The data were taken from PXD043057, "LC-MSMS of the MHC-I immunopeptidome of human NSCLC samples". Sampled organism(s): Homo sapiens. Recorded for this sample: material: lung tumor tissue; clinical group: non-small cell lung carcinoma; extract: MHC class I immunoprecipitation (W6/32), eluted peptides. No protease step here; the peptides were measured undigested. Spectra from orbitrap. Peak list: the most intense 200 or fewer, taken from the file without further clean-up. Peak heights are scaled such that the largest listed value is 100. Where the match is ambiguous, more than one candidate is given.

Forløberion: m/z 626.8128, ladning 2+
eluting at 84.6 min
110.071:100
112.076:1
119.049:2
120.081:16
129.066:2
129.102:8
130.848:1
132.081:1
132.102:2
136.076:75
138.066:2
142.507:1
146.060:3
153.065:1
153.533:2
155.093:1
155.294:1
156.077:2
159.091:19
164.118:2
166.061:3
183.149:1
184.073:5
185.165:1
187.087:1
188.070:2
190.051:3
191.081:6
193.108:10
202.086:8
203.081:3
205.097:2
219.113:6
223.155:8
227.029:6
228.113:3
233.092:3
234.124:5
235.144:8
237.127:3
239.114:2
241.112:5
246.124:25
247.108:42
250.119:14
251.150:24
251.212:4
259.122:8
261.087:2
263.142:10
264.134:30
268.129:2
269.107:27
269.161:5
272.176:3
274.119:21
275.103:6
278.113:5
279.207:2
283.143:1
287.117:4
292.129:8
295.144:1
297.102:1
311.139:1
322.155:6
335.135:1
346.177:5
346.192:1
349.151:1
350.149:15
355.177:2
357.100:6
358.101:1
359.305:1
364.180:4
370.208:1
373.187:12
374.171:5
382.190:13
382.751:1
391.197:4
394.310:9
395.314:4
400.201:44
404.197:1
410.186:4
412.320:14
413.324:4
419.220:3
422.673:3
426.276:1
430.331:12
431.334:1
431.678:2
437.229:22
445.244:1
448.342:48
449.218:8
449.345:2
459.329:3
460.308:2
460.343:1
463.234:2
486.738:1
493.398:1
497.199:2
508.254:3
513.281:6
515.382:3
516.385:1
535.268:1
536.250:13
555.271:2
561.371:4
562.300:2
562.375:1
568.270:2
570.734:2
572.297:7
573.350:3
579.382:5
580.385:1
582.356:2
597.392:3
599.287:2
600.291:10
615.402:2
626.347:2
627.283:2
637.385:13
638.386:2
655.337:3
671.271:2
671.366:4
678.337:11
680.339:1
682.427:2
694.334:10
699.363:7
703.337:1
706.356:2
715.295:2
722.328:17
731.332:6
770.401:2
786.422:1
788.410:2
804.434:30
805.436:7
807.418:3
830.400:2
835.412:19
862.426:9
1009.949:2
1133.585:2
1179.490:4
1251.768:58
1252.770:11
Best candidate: QYVYWLHML
Conf.: very strong
Modified residues: none
Error: -0.0 ppm
Explained intensity: 40%
Bond coverage: 7 of 8
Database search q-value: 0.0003
Species: Homo sapiens
Peak labels: 132.10 is y1; 263.14 is y2; 400.20 is y3; 513.28 is y4; 699.36 is y5; 862.43 is y6; 292.13 is b2; 391.20 is b3; 382.19 is y3-H2O; 274.12 is b2-H2O; 275.10 is b2-NH3; 373.19 is b3-H2O; 374.17 is b3-NH3; 536.25 is b4-H2O; 722.33 is b5-H2O; 835.41 is b6-H2O; 486.74 is b7-H2O²⁺; 264.13 is a2; 437.23 is int(WLH); 449.22 is int(VYW); 463.23 is int(YWL); 562.30 is int(VYWL); 568.27 is int(WLHM); 600.29 is int(YWLH); 110.07 is H immonium; 136.08 is Y immonium; 159.09 is W immonium